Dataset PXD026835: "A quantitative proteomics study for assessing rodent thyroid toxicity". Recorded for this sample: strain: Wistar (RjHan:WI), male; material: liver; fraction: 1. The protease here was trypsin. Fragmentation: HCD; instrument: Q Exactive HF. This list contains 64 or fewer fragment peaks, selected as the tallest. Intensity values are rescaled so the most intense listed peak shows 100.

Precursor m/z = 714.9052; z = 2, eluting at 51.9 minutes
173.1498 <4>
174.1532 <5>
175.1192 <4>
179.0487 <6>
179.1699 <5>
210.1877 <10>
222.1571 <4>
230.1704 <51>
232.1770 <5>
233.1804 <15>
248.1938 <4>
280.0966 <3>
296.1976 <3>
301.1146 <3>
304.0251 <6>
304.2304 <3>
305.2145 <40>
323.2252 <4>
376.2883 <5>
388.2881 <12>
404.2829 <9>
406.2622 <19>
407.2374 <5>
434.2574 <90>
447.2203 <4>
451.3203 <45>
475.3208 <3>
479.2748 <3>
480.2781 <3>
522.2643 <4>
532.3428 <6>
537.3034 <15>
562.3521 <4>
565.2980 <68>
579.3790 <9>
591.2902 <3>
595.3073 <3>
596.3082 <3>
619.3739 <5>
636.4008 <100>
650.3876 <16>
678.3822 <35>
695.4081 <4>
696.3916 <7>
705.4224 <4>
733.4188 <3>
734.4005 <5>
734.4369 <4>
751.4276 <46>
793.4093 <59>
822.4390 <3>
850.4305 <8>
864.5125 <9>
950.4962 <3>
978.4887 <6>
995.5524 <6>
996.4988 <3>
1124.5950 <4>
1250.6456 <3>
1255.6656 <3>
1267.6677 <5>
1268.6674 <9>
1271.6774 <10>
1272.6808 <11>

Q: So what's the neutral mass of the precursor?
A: Neutral mass: 1427.796 Da; formula: (m/z − 1.00728) × 2.

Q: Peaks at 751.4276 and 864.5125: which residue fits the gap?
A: That is a gap of 113.0849, so it matches leucine or isoleucine (L/I) (residue mass 113.0841).

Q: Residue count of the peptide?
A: 7 residues in total.

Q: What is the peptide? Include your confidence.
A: (+304.21)-EMLN(+0.98)GQK(+304.21)
Confidence: 99%

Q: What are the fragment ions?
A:
301.11,N(+0.98)GQ internal
305.21,intact tag
406.26,a1
434.26,b1
451.32,y1
537.30,a2
562.35,y2-NH3
565.30,b2
579.38,y2
619.37,y3-NH3
636.40,y3
650.39,a3
678.38,b3
733.42,y4-H2O
734.40,y4-NH3
751.43,y4
793.41,b4
822.44,a5
850.43,b5
864.51,y5
950.50,a6
978.49,b6
995.55,y6

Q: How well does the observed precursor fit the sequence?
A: The expected m/z is 714.9042, making the error +1.3 ppm.